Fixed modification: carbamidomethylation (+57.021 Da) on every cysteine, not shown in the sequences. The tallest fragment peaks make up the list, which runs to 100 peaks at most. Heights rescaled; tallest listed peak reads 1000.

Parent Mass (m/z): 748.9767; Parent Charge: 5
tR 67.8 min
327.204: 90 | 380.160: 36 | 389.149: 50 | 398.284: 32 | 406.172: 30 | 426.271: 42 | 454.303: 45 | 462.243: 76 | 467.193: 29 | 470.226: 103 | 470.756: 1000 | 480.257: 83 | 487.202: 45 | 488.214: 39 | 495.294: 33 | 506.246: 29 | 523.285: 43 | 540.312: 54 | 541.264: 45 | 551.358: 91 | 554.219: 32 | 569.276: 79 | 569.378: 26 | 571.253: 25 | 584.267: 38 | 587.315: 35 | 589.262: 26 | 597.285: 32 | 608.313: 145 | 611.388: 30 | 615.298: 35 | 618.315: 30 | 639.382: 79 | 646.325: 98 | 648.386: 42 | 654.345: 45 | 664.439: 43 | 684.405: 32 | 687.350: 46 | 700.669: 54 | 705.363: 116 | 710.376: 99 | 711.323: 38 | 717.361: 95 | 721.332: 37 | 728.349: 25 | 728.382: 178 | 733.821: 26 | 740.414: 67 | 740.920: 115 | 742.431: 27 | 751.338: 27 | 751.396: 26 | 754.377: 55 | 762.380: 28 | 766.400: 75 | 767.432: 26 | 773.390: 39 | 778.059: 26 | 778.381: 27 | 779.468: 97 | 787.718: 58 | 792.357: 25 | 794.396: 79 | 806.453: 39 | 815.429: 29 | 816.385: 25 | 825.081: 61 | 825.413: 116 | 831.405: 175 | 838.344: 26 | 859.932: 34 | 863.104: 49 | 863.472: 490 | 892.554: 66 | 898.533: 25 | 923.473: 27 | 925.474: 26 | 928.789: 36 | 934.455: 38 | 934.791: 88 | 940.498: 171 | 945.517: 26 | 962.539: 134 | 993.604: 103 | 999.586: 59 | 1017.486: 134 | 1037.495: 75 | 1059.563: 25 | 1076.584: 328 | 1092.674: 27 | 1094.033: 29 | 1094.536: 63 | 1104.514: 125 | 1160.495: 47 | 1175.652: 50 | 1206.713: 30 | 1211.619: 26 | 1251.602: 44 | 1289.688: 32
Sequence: EDIEKIPENSIILFHACAHNPTGVDPRPEQWK [0.90]
Modified residues: only the fixed ones
Precursor mass error: +1.5 ppm
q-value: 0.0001
Neutral mass: 3739.847 Da
Order not fixed by the main ion series: E1-E4, P7-I11, I12-F14, H15-A16, C17-H19, P21-T22, V24-D25, P26-R27, P28-K32
Peaks accounted for:
* 687.350 = y5+
* 940.498 = y7+
* 470.756 = y7++
* 1211.619 = y10+
* 705.363 = y12++
* 762.380 = y13++
* 700.669 = y18+++
* 825.081 = y21+++
* 487.202 = b4+
* 615.298 = b5+
* 728.382 = b6+
* 925.474 = b16++
* 778.059 = b20+++
* 863.104 = b23+++
* 934.455 = b25+++
* 923.473 = y7-NH3+
* 462.243 = y7-NH3++
* 597.285 = b5-H2O+
* 710.376 = b6-H2O+
* 569.276 = b10-H2O++
* 1251.602 = b11-NH3+
* 470.226 = internal PTGVD
* 480.257 = internal PRPE
* 541.264 = internal PENSI
* 608.313 = internal PRPEQ
* 654.345 = internal PENSII
* 794.396 = internal PRPEQW
* 825.413 = y21+++ 13C
* 934.791 = b25+++ 13C

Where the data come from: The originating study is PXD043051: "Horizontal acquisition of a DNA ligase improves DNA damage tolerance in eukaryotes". Taxonomy: Adineta vaga. Conditions of this sample: material: whole animal soluble protein extract. Protease for the digest: trypsin. Instrument used: timsTOF Pro.